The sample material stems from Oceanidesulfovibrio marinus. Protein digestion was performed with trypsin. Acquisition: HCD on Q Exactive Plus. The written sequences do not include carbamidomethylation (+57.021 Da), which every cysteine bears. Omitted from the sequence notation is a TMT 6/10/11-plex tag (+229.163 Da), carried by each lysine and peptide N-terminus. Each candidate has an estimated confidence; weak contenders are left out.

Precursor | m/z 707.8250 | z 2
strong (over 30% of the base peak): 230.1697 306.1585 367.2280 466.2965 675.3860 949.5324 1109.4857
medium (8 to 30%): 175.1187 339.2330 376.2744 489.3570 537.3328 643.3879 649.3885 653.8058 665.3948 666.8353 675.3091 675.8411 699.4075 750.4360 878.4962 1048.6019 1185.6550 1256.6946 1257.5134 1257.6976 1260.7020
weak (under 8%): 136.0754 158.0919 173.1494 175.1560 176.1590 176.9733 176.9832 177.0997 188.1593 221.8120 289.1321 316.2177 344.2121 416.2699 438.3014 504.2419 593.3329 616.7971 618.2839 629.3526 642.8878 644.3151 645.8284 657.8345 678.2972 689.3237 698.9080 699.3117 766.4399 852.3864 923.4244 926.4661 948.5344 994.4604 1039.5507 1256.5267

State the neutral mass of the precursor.
It is 1413.635 Da, since (m/z − 1.00728) × 2 gives that value.

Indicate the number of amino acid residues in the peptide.
Length: 10 residues.

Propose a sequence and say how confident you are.
NCNAYAADMR
Conf.: 99%
Runners-up: none in contention

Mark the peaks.
imm Y 136.08
y(1)-NH3 158.09
y(1) 175.12
whole tag 230.17
y(2)-NH3 289.13
y(2) 306.16
a(1) 316.22
b(1) 344.21
b(2) 504.24
b(3) 618.28
b(4) 689.32
p-NH3 2+ 699.31
b(5) 852.39
b(6) 923.42
b(7) 994.46
b(8) 1109.49
Probable second peptide in the scan: HVAQTCIK (2+), giving y(1) 376.27, b(2) 466.30, y(2) 489.36, b(3) 537.33, y(3) 649.39, b(4) 665.39, y(4) 750.44, b(5) 766.44, y(5) 878.50, b(6) 926.47, y(6) 949.53, b(7) 1039.55, y(7) 1048.60